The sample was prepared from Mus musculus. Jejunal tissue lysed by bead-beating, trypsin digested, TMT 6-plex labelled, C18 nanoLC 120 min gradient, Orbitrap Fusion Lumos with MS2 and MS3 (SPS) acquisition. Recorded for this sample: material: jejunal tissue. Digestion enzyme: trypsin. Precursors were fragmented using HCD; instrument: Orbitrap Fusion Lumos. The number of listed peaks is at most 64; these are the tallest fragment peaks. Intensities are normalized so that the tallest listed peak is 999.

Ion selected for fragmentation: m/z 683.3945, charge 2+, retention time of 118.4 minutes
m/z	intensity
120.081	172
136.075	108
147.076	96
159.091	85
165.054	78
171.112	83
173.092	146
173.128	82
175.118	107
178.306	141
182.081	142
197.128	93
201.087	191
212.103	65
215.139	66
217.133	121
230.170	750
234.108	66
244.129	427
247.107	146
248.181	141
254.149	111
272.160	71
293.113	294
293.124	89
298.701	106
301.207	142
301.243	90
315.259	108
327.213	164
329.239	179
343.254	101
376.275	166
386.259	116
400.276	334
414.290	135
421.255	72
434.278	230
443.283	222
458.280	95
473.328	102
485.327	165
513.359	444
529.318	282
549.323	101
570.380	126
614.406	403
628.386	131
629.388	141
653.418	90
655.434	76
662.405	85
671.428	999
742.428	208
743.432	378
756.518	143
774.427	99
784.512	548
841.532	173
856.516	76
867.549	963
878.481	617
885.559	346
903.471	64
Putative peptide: [TMT6plex]-VALTGLTVAEY
Probability: 99%
Mods: a TMT 6/10/11-plex tag on the N-terminus
Calculated monoisotopic mass: 1364.7754 Da
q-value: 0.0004
Source protein: ATP synthase F(1) complex catalytic subunit beta, mitochondrial (Atp5f1b, P56480)
Residues: 282-292
Taxon: Mus musculus
Observed mass: 1364.774 Da
Stretches of unproven order: V8-E10
What each peak is:
  136.075 Y immonium
  182.081 y1
  230.170 intact tag
  254.149 int LTG-H2O
  272.160 int LTG
  293.113 y2-H2O
  301.243 a1
  329.239 b1
  400.276 b2
  513.359 b3
  614.406 b4
  653.418 b5-H2O
  671.428 b5
  756.518 a6
  784.512 b6
  867.549 b7-H2O
  885.559 b7